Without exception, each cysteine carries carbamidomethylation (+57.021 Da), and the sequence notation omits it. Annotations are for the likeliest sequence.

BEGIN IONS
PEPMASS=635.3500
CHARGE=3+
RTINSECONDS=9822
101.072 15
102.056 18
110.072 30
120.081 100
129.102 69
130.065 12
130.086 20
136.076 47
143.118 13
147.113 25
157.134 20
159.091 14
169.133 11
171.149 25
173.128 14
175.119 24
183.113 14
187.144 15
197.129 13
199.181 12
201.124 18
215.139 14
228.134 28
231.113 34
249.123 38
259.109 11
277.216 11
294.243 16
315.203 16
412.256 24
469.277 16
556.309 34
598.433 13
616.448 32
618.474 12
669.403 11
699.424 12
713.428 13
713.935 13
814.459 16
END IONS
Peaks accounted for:
immonium F 120.081
y1-H2O 129.102
a2 249.123
y6 556.309
y1 147.113
y4 412.256
y1-NH3 130.086
a1 102.056
y2-NH3 201.124
y15++ 814.459
y5 469.277
y3 315.203
immonium Q 101.072
y13++ isotope 713.935
y13++ 713.428
b2-H2O 259.109
ID: EFSDFIRVQLISGPPAK - 99%
Mods: none
Formula: C88H138N22O25
Calculated mass: 1903.0203 Da
Mass error: +4.1 ppm
Share of listed intensity explained: 50%
Bond coverage: 7 of 16
Source protein: Structural maintenance of chromosomes flexible hinge domain-containing protein 1 (SMCHD1, A6NHR9)
Protein's organism: Homo sapiens
Residues the ladder does not order: E1-F2, S3-D4, F5-I11, P15-A16

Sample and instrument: The sample originates from Homo sapiens. Recorded for this sample: material: peripheral blood mononuclear cells; treatment: inflammatory stimulation; extract: nuclear proteins; method: Q Exactive LC-MS/MS. Digested with trypsin. Tandem mass spectra were obtained by HCD.